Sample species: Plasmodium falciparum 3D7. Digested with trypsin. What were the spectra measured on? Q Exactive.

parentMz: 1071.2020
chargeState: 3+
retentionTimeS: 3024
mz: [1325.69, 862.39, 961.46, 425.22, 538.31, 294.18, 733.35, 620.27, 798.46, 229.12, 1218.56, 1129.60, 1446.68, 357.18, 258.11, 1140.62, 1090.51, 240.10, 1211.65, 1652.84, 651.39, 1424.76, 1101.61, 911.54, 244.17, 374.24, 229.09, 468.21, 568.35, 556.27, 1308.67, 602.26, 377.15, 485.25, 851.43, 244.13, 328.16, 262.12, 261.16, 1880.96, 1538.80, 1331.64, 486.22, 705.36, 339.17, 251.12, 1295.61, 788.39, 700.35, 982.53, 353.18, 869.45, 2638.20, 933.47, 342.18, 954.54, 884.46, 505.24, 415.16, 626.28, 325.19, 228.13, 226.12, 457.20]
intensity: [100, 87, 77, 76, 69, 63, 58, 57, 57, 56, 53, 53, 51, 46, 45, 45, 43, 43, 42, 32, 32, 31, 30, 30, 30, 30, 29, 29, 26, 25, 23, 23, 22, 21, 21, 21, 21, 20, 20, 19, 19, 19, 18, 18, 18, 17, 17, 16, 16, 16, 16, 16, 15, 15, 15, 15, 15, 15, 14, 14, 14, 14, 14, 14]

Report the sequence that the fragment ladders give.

A neutral mass of 3210.584 Da follows from the precursor at m/z 1071.2020 with charge 3+.

Take water plus a proton (19.018) as the start and read the y series from the C-terminus:
y2 294.18: +275.16 = tentatively F + K, order unknown
y3 425.22: +131.04 = M
y4 538.31: +113.09 = L/I
y5 651.39: +113.08 = L/I
y6 798.46: +147.07 = F
y7 911.54: +113.08 = L/I
y9 1140.62: +229.08 = tentatively D + N, order unknown
y10 1211.65: +71.03 = A
y11 1325.69: +114.04 = N
y12 1424.76: +99.07 = V
y13 1538.80: +114.04 = N
y14 1652.84: +114.04 = N
y16 1880.96: +228.12 = tentatively D + L/I, or E + V, order unknown
Beyond the last y ion, up to the whole peptide (MH+): 1330.63 = residues not identified by this step

b-ion series, N-terminus onward, starting at 1.007 (a proton):
b2 262.12: +261.11 = tentatively F + N, order unknown
b3 377.15: +115.03 = D
b4 505.24: +128.09 = K
b5 620.27: +115.03 = D
b6 733.35: +113.08 = L/I
b7 862.39: +129.04 = E
b8 961.46: +99.07 = V
b9 1090.51: +129.05 = E
b10 1218.56: +128.05 = Q
b11 1331.64: +113.08 = L/I
b12 1446.68: +115.04 = D

Joining the ladders at b 1446.68 and y 1652.84: 113.08 = L/I

Result: <gap 261.11>DKDLEVEQLDLNNVNA<gap 229.08>LFLLM<gap 275.16>, incomplete where a mass is shown. L is written for L/I.

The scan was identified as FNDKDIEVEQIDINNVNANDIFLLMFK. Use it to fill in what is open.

FN weighs 261.111, for the gap of 261.11.
ND weighs 229.070, for the gap of 229.08.
FK weighs 275.163, for the gap of 275.16.
The peptide's calculated mass is 3210.591 Da.

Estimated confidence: 0.99
Annotation: 228.13 internal-IN, 229.09 internal-NN, 229.12 internal-DI, 240.10 internal-EQ-H2O, 244.13 internal-DK, 258.11 internal-EQ, 261.16 internal-IF, 262.12 b2, 294.18 y2, 328.16 internal-NNV, 339.17 internal-VEQ-H2O, 342.18 internal-INN, 357.18 internal-VEQ, 374.24 internal-IFL, 377.15 b3, 415.16 internal-NAND, 425.22 y3, 457.20 internal-DINN, 486.22 internal-EVEQ, 505.24 b4, 538.31 y4, 602.26 b5-H2O, 620.27 b5, 651.39 y5, 705.36 a6, 733.35 b6, 798.46 y6, 862.39 b7, 911.54 y7, 933.47 a8, 961.46 b8, 1090.51 b9, 1140.62 y9, 1211.65 y10, 1218.56 b10, 1308.67 y11-NH3, 1325.69 y11, 1331.64 b11, 1424.76 y12, 1446.68 b12, 1538.80 y13, 1652.84 y14, 1880.96 y16